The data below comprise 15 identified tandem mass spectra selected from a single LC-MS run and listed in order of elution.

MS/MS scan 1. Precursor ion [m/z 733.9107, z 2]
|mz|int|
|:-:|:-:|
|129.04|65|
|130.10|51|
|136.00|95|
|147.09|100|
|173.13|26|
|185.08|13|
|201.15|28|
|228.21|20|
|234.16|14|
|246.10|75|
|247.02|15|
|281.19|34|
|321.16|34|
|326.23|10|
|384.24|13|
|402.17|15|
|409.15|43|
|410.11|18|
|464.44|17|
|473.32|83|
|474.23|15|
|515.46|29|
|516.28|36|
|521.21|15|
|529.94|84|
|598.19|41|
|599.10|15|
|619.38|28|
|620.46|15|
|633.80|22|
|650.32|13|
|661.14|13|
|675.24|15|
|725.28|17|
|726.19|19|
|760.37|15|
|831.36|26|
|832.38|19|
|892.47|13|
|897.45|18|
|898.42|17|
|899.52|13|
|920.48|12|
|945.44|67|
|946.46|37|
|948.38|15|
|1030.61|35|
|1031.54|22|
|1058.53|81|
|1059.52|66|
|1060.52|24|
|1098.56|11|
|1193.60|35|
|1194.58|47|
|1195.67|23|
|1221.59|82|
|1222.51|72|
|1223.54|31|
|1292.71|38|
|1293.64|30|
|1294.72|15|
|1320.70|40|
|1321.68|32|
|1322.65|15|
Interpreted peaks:
y1 147.09
imm Y 136.00
b9^2+ 529.94
b8^2+ 473.32
b10 1221.59
b9 1058.53
y2 246.10
b10 isotope 1222.51
b8 945.44
b9 isotope 1059.52
y1-18 129.04
y3 409.15
b11 1320.70
b8 isotope 946.46
b11 isotope 1321.68
y5-17 619.38
b7 831.36
b2 or y2-18 228.21
b5 675.24
b3 384.24
y8 920.48
Leading candidate: INRYQGVNLYVK [0.99]
Precursor mass error: +1.8 ppm
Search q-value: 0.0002
Order not fixed by the main ion series: I1-R3, G6-V7

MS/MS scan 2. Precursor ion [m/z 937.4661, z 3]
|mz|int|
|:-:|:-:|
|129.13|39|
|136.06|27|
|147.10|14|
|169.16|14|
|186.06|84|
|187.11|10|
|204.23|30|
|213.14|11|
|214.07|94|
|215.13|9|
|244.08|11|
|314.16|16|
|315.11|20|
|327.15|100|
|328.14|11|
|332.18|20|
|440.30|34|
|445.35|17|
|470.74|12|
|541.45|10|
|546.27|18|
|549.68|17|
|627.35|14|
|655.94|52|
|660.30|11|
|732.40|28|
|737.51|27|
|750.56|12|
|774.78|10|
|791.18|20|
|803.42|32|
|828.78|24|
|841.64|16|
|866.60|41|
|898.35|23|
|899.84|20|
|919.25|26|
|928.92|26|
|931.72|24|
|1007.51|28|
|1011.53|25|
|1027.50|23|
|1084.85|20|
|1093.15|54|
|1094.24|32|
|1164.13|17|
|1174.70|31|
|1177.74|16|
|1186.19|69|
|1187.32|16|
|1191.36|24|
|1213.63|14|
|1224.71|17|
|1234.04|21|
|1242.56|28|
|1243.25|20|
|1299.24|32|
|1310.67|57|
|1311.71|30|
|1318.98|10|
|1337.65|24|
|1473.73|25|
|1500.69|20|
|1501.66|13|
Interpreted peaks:
b3 327.15
b2 214.07
a2 or y2-18 186.06
y22^2+ 1186.19
y13 1310.67
y21^2+ 1093.15
y13^2+ 655.94
y24^3+ 866.60
y1-18 129.13
b4 440.30
y8 803.42
y24^2+ 1299.24
b22-18^2+ 1174.70
y2 204.23
y13 isotope 1311.71
y23^2+ 1242.56
y7 732.40
y19^2+ 1007.51
y14^2+ 737.51
imm Y 136.06
y14 1473.73
b12 1337.65
y23^3+ 828.78
p-18^3+ 931.72
y10 1027.50
y3-17 315.11
b13 1500.69
y22^3+ or b14-17^2+ 791.18
y3 332.18
y25^3+ 899.84
y5 546.27
y4 445.35
y1 147.10
y6-18 627.35
y12 1213.63
b13 isotope 1501.66
y9^2+ 470.74
Leading candidate: NVIIWGNHSSTQYPDASHASVTLQGK [0.99]
Precursor mass error: -0.7 ppm
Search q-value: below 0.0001
Order not fixed by the main ion series: G6-N7, H8-Q12, D15-A16, S20-V21

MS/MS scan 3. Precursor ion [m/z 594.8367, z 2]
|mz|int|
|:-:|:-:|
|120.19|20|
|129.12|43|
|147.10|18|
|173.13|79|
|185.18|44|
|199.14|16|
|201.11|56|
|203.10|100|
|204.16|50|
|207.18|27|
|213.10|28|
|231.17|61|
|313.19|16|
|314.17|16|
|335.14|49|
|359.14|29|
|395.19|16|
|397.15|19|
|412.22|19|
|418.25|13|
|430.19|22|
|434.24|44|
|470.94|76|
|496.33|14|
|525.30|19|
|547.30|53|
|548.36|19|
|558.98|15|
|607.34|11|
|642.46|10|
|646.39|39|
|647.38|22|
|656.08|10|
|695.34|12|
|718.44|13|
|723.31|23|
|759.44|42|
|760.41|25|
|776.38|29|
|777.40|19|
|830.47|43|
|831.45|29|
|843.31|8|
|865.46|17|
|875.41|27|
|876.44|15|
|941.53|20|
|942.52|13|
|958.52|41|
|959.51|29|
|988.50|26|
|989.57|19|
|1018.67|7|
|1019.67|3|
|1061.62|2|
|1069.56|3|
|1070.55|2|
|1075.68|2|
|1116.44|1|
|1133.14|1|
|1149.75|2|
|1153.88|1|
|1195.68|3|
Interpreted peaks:
a2 203.10
b2 231.17
y5 547.30
y2 204.16
y3 335.14
y4 434.24
y8 830.47
y1-18 129.12
y7 759.44
y9 958.52
y6 646.39
y8 isotope 831.45
b3 359.14
y9 isotope 959.51
b2-18 213.10
y7 isotope 760.41
b4 430.19
y6 isotope 647.38
y9-17 941.53
b4-18 412.22
b5-18 525.30
y5 isotope 548.36
y1 147.10
y9-17 isotope 942.52
b6 642.46
y10-18 1069.56
Leading candidate: TEQALVIVMGK [0.99]
Precursor mass error: +0.4 ppm
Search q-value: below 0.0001
Protein's organism: Xenopus laevis
Order not fixed by the main ion series: T1-E2

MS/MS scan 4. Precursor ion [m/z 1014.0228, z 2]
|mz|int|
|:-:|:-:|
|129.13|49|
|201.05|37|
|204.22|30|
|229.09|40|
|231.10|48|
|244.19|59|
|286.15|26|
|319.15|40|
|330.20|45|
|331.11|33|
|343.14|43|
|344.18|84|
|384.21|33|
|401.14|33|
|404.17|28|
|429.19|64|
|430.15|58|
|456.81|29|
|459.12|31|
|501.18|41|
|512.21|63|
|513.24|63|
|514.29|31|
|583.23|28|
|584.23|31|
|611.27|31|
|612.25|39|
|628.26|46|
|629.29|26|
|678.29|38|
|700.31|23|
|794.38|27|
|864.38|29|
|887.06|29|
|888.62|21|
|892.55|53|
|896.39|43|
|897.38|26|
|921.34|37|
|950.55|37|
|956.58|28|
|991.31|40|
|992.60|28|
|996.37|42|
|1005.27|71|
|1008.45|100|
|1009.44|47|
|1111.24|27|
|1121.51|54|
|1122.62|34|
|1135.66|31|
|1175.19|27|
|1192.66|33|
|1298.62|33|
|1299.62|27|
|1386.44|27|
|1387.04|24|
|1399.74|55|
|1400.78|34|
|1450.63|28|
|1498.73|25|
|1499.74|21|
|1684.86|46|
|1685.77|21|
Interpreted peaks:
p-18^2+ 1005.27
b5-17 512.21
b2 244.19
y12 1399.74
b8 892.55
y1-18 129.13
b6 628.26
y15 1684.86
b3 343.14
y12 isotope 1400.78
y11 1298.62
b6-17 611.27
y10 1135.66
y2 204.22
a8 864.38
y17^2+ 956.58
y4 404.17
y11 isotope 1299.62
y7 794.38
y13 1498.73
y12^2+ 700.31
y13 isotope 1499.74
y15 isotope 1685.77
Leading candidate: DKVGEVTYVELFKDAEGK [0.99]
Precursor mass error: +2.5 ppm
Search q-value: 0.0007
Order not fixed by the main ion series: G4-E5, V9-L11, F12-D14, A15-E16, G17-K18

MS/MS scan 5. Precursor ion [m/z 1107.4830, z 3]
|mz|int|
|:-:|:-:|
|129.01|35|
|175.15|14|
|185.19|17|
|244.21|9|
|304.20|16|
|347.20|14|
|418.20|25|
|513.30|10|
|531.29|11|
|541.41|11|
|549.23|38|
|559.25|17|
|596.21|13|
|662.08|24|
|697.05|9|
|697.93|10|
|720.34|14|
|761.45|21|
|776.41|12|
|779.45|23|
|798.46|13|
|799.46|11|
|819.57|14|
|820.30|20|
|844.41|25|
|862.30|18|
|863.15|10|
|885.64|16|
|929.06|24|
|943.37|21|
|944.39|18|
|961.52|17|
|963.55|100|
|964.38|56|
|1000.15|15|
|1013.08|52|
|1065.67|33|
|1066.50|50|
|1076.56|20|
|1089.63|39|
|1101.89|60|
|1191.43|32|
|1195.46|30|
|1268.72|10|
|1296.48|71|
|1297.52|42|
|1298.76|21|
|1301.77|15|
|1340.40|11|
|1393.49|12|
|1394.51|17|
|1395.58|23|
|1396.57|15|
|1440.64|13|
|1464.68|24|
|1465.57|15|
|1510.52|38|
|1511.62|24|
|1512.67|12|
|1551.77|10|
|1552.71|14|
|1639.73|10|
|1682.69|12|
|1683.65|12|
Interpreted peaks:
y9 or b17^2+ 963.55
y12 1296.48
p-18^3+ 1101.89
b18^2+ 1013.08
y10 1066.50
y12 isotope 1297.52
y14 1510.52
y20^2+ 1065.67
b10 1191.43
y11 1195.46
y17^2+ 929.06
b13 1464.68
y14 isotope 1511.62
b11^2+ 662.08
y13 1395.58
b8-18 943.37
y15^2+ 820.30
b9 1076.56
b2 185.19
b8 961.52
y16^2+ 885.64
y2 304.20
b13 isotope 1465.57
y19^2+ 1000.15
y13 isotope 1396.57
y1 175.15
y6 720.34
b7 798.46
b10^2+ 596.21
b15 isotope 1683.65
b15 1682.69
b14^2+ 776.41
b12 1393.49
y24^2+ 1340.40
b14 1551.77
b5 513.30
Leading candidate: LAEQAERYDDMAASMKDVTECGGELSSEER [0.99]
Precursor mass error: -0.2 ppm
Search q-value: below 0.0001
Protein's organism: Xenopus laevis
Order not fixed by the main ion series: L1-A2, E3-A5, C21-E24, L25-E28

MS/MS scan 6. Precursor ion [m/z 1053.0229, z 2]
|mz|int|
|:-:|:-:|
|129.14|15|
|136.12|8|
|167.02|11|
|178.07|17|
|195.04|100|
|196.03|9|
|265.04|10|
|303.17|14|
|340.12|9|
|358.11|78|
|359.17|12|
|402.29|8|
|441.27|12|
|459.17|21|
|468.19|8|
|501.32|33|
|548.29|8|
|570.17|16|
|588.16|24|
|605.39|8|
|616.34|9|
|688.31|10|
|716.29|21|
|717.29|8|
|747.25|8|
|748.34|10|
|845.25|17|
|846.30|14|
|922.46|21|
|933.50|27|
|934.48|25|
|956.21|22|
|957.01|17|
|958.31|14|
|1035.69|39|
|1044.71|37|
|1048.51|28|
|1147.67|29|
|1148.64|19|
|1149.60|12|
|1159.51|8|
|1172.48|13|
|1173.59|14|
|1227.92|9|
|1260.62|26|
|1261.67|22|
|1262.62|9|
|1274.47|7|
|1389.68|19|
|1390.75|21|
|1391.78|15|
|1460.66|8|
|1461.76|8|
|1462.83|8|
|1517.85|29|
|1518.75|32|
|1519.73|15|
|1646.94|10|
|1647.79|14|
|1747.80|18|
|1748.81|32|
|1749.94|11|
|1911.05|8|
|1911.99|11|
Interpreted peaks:
b2 195.04
b3 358.11
y4 501.32
y14 isotope 1518.75
y10 1147.67
y14 1517.85
y9 1048.51
y8 933.50
y11 1260.62
b5 588.16
y11 isotope 1261.67
y17^2+ 956.21
b4 459.17
b7 716.29
y12 1389.68
y10 isotope 1148.64
y16 1747.80
b2-17 178.07
b8 845.25
b5-18 570.17
y1-18 129.14
y2 303.17
b9 958.31
b11 1172.48
b4-18 441.27
b3 isotope 359.17
a2 167.02
y17 isotope 1911.99
y15 1646.94
a7 688.31
y5 616.34
b3-18 340.12
y6 747.25
y3 402.29
y13 1460.66
imm Y 136.12
y17 1911.05
b7 isotope 717.29
Leading candidate: GHYTEGAELVDSVMDVVRK [0.99]
Precursor mass error: +2.5 ppm
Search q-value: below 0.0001
Order not fixed by the main ion series: G1-H2, S12-V13, R18-K19

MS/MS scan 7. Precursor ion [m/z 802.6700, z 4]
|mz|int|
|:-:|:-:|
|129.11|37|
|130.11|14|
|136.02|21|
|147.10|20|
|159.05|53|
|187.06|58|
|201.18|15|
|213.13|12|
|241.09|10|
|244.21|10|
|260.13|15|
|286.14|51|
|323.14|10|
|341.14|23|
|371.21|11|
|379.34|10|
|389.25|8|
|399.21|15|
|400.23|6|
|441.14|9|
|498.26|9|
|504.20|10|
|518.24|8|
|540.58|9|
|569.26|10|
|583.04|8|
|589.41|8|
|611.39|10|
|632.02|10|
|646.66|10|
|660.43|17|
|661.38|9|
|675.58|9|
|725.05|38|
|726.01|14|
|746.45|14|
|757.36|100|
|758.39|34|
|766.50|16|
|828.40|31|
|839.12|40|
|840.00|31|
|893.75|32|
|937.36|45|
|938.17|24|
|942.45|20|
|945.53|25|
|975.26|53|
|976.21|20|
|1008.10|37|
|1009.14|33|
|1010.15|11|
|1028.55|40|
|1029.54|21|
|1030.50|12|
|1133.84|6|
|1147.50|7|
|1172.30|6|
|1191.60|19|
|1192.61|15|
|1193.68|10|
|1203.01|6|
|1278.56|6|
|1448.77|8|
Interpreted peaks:
y7 757.36
b2 187.06
a2 159.05
b3 286.14
y26^3+ 937.36
y10 1028.55
b16^2+ 839.12
b14^2+ 725.05
y28^3+ 1008.10
y1-18 129.11
y7 isotope 758.39
y25^3+ 893.75
y8 828.40
y10 isotope 1029.54
imm Y 136.02
y1 147.10
y11 1191.60
y6 or y12^2+ 660.43
y14^2+ 766.50
y2 260.13
b4 399.21
y11 isotope 1192.61
y3-18 or a4 371.21
y7^2+ 379.34
b13^2+ 675.58
b11^2+ or y5 589.41
b14 1448.77
y3 389.25
y4 518.24
Leading candidate: SVVLMSHLGRPDGVPMPDKYSLAPAAEELK [0.99]
Precursor mass error: +1.3 ppm
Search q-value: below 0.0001
Protein's organism: Xenopus laevis
Order not fixed by the main ion series: S1-V2, S6-G13, P15-M16, P17-K19, S21-L22, P24-A26

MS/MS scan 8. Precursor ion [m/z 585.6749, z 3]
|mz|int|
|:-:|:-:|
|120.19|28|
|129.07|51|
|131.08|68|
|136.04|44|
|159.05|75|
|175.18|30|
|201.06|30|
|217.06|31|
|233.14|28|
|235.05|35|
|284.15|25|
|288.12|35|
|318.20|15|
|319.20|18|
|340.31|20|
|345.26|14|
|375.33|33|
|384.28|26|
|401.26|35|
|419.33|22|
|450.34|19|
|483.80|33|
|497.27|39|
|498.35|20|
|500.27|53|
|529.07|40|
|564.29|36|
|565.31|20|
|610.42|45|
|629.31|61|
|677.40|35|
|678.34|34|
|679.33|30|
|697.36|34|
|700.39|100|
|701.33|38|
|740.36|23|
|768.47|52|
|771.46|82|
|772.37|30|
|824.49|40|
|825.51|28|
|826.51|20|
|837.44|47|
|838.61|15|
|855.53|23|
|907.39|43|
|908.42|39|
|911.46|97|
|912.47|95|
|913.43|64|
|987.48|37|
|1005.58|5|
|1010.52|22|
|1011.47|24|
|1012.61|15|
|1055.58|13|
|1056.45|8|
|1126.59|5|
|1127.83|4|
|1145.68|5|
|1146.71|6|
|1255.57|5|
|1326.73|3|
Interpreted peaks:
y6 700.39
y7 771.46
y5 629.31
y4 500.27
b7 768.47
a1 129.07
b5 610.42
b4 497.27
y6 isotope 701.33
y9 987.48
y2 288.12
y3 401.26
b6 697.36
y1 175.18
y3^2+ 201.06
y7 isotope 772.37
b3 384.28
b8 855.53
a7 740.36
b8-18^2+ 419.33
b6-18^2+ 340.31
b10 1055.58
b10 isotope 1056.45
y11 1145.68
b12 1255.57
b11 1126.59
a13 1326.73
Leading candidate: RQVLLSASEAAEVILR [0.99]
Precursor mass error: -1.2 ppm
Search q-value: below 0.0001
Order not fixed by the main ion series: R1-V3

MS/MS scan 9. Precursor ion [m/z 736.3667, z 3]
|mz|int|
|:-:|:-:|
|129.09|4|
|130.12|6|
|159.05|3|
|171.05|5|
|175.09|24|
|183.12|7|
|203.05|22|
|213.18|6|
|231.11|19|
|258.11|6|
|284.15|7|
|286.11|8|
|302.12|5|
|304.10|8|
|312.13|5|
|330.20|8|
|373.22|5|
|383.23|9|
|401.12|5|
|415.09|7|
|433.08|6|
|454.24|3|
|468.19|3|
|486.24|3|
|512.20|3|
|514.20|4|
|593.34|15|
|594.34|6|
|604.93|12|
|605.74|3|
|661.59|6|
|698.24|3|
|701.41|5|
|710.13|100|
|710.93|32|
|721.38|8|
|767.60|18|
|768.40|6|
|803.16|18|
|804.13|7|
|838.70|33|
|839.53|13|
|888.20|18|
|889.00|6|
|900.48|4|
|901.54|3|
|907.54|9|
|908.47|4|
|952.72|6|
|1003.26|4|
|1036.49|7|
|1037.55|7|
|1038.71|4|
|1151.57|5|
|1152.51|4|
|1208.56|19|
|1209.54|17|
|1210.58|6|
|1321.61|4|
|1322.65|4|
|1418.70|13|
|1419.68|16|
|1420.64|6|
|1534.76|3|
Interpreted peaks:
y12^2+ 710.13
y15^2+ 838.70
y1 175.09
b2 203.05
y10 1208.56
y14^2+ 803.16
y16^2+ 888.20
y13^2+ 767.60
y10 isotope 1209.54
y5 593.34
y12 1418.70
y10^2+ 604.93
y7 907.54
b3 304.10
b3-18 286.11
y6 721.38
b4-18 415.09
y8 1036.49
y5 isotope 594.34
y11^2+ 661.59
b4 433.08
y17^2+ 952.72
y3 373.22
y9 1151.57
y7 isotope 908.47
b5-18 514.20
y11 1321.61
y9 isotope 1152.51
y18^2+ 1003.26
y11 isotope 1322.65
imm W 159.05
y7^2+ 454.24
Leading candidate: MATEVAADPLGDEWKGYVVR [0.99]
Precursor mass error: +2.5 ppm
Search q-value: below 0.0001
Protein's organism: Xenopus laevis
Order not fixed by the main ion series: M1-A2, G16-Y17

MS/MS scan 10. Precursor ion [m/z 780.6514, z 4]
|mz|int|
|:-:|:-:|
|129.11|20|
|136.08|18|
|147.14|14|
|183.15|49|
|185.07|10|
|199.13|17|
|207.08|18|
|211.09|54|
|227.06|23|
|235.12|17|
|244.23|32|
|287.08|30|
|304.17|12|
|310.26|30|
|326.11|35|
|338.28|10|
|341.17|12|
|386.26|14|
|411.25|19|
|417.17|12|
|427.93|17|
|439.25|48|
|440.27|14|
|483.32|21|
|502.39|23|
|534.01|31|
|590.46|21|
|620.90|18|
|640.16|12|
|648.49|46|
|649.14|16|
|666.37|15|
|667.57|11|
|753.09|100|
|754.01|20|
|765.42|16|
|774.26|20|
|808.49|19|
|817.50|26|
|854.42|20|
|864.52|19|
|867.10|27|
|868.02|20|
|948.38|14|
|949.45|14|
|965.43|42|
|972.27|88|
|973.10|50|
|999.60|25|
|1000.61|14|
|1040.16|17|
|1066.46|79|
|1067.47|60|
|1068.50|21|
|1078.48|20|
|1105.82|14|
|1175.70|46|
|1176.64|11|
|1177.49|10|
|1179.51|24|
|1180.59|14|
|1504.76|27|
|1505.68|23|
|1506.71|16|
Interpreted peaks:
y13^2+ 753.09
y17^2+ 972.27
y9 1066.46
y9 isotope 1067.47
y17^3+ 648.49
b9 965.43
y9^2+ 534.01
y13 1504.76
y15^2+ 867.10
y14^2+ 817.50
y10 1179.51
y13 isotope 1505.68
b9^2+ 483.32
y10^2+ 590.46
y7 854.42
b10 1078.48
b15^2+ or y14-18^2+ 808.49
a2 207.08
imm Y 136.08
b2 235.12
y7^2+ 427.93
b6-17 649.14
b6 666.37
b9-17 948.38
y10 isotope 1180.59
b3-18 304.17
b4-18 417.17
Leading candidate: YASICQQNGIVPIVEPEVLPDGEHDLKR [0.90]
Precursor mass error: +0.2 ppm
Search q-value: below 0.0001
Order not fixed by the main ion series: Y1-A2, S3-Q6, Q7-G9, P12-I13, P16-V18, P20-D21, G22-R28

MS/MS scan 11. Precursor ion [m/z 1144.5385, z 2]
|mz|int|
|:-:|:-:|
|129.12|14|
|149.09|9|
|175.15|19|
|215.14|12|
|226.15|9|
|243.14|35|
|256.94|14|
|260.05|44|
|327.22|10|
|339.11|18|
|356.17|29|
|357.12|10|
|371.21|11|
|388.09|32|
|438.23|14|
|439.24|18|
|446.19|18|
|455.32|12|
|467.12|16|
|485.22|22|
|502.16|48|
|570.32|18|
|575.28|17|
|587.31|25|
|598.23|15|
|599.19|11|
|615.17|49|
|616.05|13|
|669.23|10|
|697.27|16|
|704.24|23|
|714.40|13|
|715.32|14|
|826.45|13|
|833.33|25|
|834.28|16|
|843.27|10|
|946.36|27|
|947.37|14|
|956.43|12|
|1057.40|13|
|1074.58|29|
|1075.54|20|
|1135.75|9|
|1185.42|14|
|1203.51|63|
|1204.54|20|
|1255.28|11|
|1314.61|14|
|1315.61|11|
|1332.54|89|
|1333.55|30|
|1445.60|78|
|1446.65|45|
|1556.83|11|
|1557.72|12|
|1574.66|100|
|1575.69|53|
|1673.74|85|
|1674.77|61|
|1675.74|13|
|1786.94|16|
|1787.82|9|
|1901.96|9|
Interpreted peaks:
y13 1574.66
y11 1332.54
y14 1673.74
y12 1445.60
y10 1203.51
y14 isotope 1674.77
y13 isotope 1575.69
b5 615.17
b4 502.16
y12 isotope 1446.65
b2 260.05
b3 388.09
y11 isotope 1333.55
y9 1074.58
y8 946.36
y7 833.33
a5 587.31
y6 704.24
b4-17 485.22
y10 isotope 1204.54
y9 isotope 1075.54
y1 175.15
y4 446.19
y5 575.28
y7 isotope 834.28
y15 1786.94
b6-17 697.27
b5-17 598.23
a11 or y11-18 1314.61
y10-18 1185.42
y8 isotope 947.37
b6 714.40
b5 isotope 616.05
y9-17 1057.40
b7-17 826.45
b8 956.43
y13-17 1557.72
b3-17 371.21
b7 843.27
y15 isotope 1787.82
p-18^2+ 1135.75
Leading candidate: MQQNIVELEEQLEEEEAAR [0.99]
Precursor mass error: -0.6 ppm
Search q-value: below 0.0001
Order not fixed by the main ion series: M1-Q2, E16-A18

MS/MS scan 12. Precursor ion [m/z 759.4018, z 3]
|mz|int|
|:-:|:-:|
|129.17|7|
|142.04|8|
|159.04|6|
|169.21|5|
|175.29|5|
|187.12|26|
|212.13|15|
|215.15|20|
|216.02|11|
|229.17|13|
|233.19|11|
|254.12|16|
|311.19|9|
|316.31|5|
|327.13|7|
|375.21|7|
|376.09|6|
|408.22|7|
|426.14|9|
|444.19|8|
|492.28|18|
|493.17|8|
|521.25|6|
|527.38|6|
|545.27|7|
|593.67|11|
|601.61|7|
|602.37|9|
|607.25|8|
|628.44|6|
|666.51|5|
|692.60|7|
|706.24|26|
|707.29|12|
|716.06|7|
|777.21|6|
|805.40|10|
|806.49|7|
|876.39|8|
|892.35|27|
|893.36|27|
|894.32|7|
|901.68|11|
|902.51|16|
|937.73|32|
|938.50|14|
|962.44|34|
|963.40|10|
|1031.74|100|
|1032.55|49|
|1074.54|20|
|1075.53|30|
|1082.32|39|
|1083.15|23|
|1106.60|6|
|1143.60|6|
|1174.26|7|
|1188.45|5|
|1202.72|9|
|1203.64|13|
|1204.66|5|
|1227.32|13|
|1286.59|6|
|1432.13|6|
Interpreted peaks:
y19^2+ 1031.74
y20^2+ 1082.32
y17^2+ 937.73
y8 892.35
y6 706.24
a2 187.12
b2 215.15
b10 1074.54
y4 492.28
b3-18 254.12
y6 isotope 707.29
y7 805.40
y11 1202.72
b6^2+ 311.19
y5 607.25
b8 876.39
y4 isotope 493.17
a4 375.21
y12-17 1286.59
y1 175.29
Leading candidate: ITGMAFRVPTPNVSVVDLTCR [0.99]
Precursor mass error: +0.8 ppm
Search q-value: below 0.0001
Order not fixed by the main ion series: G3-M4, A5-F6, R7-V8, P9-T10, P11-V13, L18-C20

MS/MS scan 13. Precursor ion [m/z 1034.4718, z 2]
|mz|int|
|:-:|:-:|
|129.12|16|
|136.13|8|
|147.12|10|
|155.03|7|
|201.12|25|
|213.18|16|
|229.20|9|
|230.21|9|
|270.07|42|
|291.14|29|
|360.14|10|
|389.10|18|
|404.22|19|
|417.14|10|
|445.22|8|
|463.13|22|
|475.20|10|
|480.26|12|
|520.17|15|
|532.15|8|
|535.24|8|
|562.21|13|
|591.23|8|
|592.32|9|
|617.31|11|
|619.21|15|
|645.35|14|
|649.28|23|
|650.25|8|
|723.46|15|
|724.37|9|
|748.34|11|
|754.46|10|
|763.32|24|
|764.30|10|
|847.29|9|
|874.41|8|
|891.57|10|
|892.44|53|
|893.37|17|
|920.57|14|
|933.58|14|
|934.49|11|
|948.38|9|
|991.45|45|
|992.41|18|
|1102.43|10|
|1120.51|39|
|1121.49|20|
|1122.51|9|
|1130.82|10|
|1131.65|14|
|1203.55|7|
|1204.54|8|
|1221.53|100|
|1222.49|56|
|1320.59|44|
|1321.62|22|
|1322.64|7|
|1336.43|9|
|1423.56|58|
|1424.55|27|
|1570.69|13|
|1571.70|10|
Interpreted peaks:
y12 1221.53
y14 1423.56
y12 isotope 1222.49
y9 892.44
y10 991.45
y13 1320.59
y11 1120.51
y3 291.14
y14 isotope 1424.55
a2 201.12
y8 763.32
y7 649.28
y13 isotope 1321.62
y11 isotope 1121.49
y4 404.22
y10 isotope 992.41
y9 isotope 893.37
y1-18 129.12
y18^2+ 920.57
b6 645.35
y15 1570.69
b5-18 480.26
a6 617.31
b7 748.34
y1 147.12
y8 isotope 764.30
y15 isotope 1571.70
y6 592.32
b8 847.29
b2 229.20
b9 948.38
y9-18 874.41
y7 isotope 650.25
y12-17 1204.54
y5 535.24
y12-18 1203.55
Leading candidate: DIGPDFCVTEVENGGMLGSK [0.99]
Precursor mass error: +0.1 ppm
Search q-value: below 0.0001
Order not fixed by the main ion series: D1-I2, G3-D5, G18-S19

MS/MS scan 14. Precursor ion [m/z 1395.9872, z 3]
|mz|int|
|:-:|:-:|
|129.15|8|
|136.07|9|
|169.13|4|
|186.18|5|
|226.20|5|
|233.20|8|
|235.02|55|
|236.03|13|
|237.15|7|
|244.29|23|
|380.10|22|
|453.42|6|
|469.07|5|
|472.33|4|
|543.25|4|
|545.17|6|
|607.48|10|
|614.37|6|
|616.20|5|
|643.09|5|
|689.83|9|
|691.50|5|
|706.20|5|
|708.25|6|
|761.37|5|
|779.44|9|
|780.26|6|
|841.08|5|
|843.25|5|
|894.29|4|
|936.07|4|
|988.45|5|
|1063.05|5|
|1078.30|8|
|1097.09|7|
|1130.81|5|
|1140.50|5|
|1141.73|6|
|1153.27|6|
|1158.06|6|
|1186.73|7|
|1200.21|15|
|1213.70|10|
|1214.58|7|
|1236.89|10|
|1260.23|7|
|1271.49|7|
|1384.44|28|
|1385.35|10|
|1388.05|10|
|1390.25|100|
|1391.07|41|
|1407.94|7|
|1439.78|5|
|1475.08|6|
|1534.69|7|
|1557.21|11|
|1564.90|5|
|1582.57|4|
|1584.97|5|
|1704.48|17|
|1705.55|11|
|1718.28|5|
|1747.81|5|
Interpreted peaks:
p-18^3+ 1390.25
b2 235.02
y2 244.29
b3-18 380.10
y30^2+ 1704.48
b26^2+ 1557.21
y25-18^2+ or y25-17^2+ 1388.05
b10-18^2+ 607.48
b10-18 or y22-18^2+ 1213.70
imm Y 136.07
b6 779.44
y1-18 129.15
y27^2+ 1534.69
b5 708.25
y4-17 453.42
b4 545.17
y2-18 226.20
b6-18 761.37
b15^2+ 936.07
Leading candidate: HPYFYAPELLYYANKYNGVFQECCQAEDKGACLLPK [0.90]
Precursor mass error: -1.8 ppm
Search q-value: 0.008
Protein's organism: Bos taurus
Order not fixed by the main ion series: H1-P2, Y3-F4, P7-L9, L10-K15, Y16-A26, E27-L34, P35-K36

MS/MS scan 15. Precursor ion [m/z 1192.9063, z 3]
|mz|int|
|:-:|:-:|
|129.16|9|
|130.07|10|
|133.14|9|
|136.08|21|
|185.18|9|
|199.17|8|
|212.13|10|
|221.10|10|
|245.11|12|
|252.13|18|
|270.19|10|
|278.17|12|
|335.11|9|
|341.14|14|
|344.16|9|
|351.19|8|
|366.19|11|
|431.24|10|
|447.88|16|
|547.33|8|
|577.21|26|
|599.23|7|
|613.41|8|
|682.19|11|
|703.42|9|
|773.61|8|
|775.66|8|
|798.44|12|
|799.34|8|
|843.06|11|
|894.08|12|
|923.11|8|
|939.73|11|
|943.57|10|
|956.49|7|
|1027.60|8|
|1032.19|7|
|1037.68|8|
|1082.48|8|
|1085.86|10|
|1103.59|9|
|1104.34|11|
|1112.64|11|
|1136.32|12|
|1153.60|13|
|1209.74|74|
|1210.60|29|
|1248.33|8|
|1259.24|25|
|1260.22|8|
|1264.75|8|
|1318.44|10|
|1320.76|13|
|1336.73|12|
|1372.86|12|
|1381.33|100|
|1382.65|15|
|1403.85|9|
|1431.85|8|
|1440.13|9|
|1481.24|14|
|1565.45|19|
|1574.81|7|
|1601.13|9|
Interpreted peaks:
y24^2+ 1381.33
y21^2+ 1209.74
y4 577.21
y22^2+ 1259.24
imm Y 136.08
y28^2+ 1565.45
y26^2+ 1481.24
b8-18 798.44
y30^3+ 1136.32
y16^2+ 939.73
y19^2+ 1104.34
y1-17 130.07
b23^2+ 1248.33
b6-17 599.23
y17^2+ 1032.19
Leading candidate: IGYNPATVPFVPISGWHGDNMLEASTNMPWFK [0.90]
Precursor mass error: -1.0 ppm
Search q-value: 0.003
Order not fixed by the main ion series: I1-G2, Y3-N4, P5-A6, T7-V8, P9-F10, P12-I13, S14-G15, H17-E23, A24-M28, P29-K32

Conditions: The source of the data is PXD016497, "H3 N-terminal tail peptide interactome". The sample was sourced from Xenopus laevis. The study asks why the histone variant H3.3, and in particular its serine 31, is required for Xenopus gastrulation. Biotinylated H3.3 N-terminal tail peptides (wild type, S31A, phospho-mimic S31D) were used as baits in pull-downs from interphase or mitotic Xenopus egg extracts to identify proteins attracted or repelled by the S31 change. Recorded for this sample: material: egg extract; extract: biotinylated H3.3 N-terminal tail peptide pull-down, streptavidin beads. The protease used was trypsin. Spectra were recorded on Orbitrap Fusion using HCD fragmentation. Fragments were measured at unit resolution, so match them within 0.5 m/z.